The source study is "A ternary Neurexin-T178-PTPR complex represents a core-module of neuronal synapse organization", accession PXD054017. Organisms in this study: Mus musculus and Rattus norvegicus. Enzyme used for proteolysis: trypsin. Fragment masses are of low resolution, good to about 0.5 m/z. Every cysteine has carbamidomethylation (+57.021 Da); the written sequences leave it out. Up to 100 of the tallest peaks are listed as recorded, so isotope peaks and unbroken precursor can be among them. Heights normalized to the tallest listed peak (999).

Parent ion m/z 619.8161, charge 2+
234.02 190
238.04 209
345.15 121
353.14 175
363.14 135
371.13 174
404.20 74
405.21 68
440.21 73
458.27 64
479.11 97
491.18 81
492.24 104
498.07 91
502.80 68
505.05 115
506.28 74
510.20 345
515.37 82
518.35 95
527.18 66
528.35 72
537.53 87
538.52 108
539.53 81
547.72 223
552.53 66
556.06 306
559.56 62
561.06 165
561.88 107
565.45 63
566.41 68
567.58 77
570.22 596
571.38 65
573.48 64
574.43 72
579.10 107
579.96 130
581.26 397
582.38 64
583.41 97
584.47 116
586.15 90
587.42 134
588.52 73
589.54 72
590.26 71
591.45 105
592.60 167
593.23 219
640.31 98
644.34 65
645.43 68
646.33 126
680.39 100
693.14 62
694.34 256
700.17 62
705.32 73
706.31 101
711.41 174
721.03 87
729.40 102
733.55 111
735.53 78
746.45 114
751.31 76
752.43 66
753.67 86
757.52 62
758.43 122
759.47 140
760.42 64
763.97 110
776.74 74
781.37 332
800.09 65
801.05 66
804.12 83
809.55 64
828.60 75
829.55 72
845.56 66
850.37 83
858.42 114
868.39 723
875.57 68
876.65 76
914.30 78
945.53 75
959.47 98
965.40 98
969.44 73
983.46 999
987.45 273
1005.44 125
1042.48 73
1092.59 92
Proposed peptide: VK[Formyl]DSSLAFESK
Probability correct: 75%
Also possible: [Formyl]-VKDSSLAFESK, probability 15%
Protein's organism: Mus musculus
Assigned peaks, taking the likeliest candidate: y2 234.02, y3 363.14, y4 510.20, y5 581.26, y6 694.34, y7 781.37, y8 868.39, y9 983.46, y10++ 570.22, b3 371.13, b4 458.27, b7 729.40, b9 1005.44, b10 1092.59, y3-H2O 345.15, y8-H2O 850.37, y9-H2O 965.40, b2-H2O 238.04, b3-H2O 353.14, b4-H2O 440.21, b5-H2O 527.18, b6-H2O 640.31, b7-H2O 711.41, b8-H2O 858.42, b9-H2O 987.45, y4-H2O or y9++ 492.24, y5 isotope 582.38